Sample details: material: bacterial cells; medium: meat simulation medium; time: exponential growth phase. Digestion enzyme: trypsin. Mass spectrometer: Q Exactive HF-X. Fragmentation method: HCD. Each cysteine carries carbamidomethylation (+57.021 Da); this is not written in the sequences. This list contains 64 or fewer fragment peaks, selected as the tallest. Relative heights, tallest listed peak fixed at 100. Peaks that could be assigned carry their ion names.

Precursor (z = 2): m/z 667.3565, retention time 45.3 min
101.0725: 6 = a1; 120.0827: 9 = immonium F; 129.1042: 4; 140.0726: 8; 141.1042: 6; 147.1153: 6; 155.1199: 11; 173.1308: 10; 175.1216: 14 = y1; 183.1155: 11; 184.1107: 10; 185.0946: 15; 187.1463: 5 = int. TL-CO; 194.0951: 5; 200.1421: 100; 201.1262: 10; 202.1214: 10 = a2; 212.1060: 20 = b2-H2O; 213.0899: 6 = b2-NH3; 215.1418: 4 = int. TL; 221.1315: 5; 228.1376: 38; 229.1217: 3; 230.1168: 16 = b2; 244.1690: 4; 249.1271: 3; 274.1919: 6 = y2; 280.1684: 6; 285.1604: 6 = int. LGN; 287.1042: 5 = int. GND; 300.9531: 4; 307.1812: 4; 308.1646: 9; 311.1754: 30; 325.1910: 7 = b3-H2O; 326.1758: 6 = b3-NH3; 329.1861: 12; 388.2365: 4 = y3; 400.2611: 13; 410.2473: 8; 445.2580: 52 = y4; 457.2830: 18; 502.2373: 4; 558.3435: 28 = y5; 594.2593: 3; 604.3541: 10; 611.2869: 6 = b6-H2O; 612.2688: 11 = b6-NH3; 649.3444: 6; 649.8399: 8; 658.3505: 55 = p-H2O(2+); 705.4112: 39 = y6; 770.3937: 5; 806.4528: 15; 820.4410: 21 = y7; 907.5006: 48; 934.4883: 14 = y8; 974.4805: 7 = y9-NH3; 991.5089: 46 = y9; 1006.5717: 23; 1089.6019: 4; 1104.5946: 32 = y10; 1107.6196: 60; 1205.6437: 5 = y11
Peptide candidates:
1) QTLGNDFIGNVR | near certain, 99%
Monoisotopic mass: 1332.6786 Da | Error: +14.9 ppm | Bond coverage: 11 of 11 | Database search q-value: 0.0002 | Protein's organism: Carnobacterium divergens | Measured neutral mass: 1332.698 Da
Looks chimeric with: NITVTTTFGPGVK, 2+, precursor 667.88. Ions: 147.1153 = y1, 228.1376 = b2, 329.1861 = b3, 400.2611 = y4, 457.2830 = y5, 604.3541 = y6, 806.4528 = y8, 907.5006 = y9, 1006.5717 = y10, 1107.6196 = y11